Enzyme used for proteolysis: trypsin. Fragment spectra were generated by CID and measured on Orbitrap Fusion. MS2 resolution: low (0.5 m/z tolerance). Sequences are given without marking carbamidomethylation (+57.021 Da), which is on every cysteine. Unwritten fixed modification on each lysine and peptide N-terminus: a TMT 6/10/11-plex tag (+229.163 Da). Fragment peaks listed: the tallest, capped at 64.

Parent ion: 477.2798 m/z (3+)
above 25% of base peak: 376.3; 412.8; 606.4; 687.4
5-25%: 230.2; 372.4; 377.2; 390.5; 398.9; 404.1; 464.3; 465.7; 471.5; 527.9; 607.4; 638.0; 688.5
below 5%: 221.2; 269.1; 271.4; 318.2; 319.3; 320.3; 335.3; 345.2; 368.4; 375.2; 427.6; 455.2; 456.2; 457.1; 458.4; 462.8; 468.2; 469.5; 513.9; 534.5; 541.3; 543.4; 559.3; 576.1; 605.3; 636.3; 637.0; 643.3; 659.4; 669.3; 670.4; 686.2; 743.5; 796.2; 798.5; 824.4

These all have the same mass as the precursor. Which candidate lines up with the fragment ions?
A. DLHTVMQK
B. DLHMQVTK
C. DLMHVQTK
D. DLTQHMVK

Candidate D. Matched b and y fragment ions: 6 for A, 7 for B, 7 for C and 12 for D.

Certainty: secure, 99%
Annotation:
345.2	b_1
372.4	y_4^2+
376.3	y_1
377.2	y_1 iso1
404.1	b_5-H2O^2+ or b_5-NH3^2+
412.8	b_5^2+
471.5	precursor-H2O^3+
527.9	b_7^2+
541.3	b_3-H2O
543.4	y_7^2+
559.3	b_3
606.4	y_3
607.4	y_3 iso1
687.4	b_4
688.5	b_4 iso1
743.5	y_4
824.4	b_5